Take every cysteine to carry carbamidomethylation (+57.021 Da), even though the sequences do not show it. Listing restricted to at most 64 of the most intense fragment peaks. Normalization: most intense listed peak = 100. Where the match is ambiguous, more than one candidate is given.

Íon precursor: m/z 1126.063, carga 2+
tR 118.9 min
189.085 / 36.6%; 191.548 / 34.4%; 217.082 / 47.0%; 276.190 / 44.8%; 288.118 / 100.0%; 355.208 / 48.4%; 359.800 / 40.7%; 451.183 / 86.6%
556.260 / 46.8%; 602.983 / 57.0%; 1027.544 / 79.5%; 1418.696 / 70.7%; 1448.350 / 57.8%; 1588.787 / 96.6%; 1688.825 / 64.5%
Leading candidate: SEAYLVGLFEDTNLCAIHAK
Match probability: 90%
PTMs: only the fixed ones
Formula: C100H155N25O32S
Monoisotopic mass: 2250.0991 Da
Cleavages seen: 7 of 19
Measured neutral mass: 2250.111 Da
Order not fixed by the main ion series: S1-E2, L5-V6, G7-L8, F9-D11, T12-I17, H18-K20
Peak labels: 355.208 y(3), 1027.544 y(9), 1418.696 y(12), 1588.787 y(14), 217.082 b(2), 288.118 b(3), 451.183 b(4), 189.085 a(2)

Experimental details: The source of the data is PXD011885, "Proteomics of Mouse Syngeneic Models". The biological source of the sample is Mus musculus. The sample: strain: LLCsr; tumor type: lung cancer; extract: membrane-enriched fraction. Digestion protease: trypsin. Recorded with HCD fragmentation (instrument: Q Exactive).